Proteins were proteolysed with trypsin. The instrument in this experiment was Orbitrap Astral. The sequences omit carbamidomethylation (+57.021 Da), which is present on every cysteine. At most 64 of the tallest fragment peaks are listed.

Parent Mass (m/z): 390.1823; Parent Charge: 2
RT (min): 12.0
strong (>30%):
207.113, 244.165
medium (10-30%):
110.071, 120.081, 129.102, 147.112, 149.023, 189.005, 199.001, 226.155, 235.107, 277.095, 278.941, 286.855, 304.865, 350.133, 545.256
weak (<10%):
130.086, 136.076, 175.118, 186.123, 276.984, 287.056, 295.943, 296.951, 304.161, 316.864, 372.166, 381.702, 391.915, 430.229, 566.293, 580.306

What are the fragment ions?
147.112 = y1 | 244.165 = y2 | 430.229 = y4 | 545.256 = y5 | 235.107 = b2 | 350.133 = b3 | 129.102 = y1-H2O | 130.086 = y1-NH3 | 226.155 = y2-H2O | 207.113 = a2 | 120.081 = imm(F)

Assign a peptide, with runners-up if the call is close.
SFDADPK (0.90)

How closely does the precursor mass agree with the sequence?
Theoretical m/z = 390.1821, thus error = +0.4 ppm.

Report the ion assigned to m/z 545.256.
m/z 545.256 represents y5, namely the last 5 residues (DADPK), charge 1+.